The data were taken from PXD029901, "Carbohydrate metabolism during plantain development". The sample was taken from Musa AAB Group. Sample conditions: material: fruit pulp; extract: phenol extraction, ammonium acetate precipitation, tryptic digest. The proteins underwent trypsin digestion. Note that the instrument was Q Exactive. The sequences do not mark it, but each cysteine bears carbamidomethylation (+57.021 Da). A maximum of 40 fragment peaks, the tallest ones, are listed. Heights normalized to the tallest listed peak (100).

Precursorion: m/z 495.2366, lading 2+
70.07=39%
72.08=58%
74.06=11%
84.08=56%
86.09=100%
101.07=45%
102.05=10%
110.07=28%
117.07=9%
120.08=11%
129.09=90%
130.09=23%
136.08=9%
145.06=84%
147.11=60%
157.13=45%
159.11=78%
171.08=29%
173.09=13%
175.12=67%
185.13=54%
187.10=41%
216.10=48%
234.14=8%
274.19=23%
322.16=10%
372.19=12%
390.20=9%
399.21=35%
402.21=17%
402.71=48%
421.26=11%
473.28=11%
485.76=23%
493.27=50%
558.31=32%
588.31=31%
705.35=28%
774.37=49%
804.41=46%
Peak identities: {"y(2)": 274.19, "y(4)": 473.28, "y(5)": 588.31, "y(7)": 774.37, "b(2)": 145.06, "b(3)": 216.10, "a(2)": 117.07, "immonium V": 72.08, "immonium Q": 101.07, "immonium E": 102.05}
Interpretation: SGAGEDAQRV (prob. 0.99)
Modified residues: none
Molecular formula: C38H64N14O17
Theoretical neutral mass: 988.4574 Da
Intensity explained: 25%
Cleavages seen: 5 of 9
From protein: 14-3-3 domain-containing protein (A0A804K913)
Location: 248-257
Order taken from the database: S1-G2, G4-E5, A7-Q8, R9-V10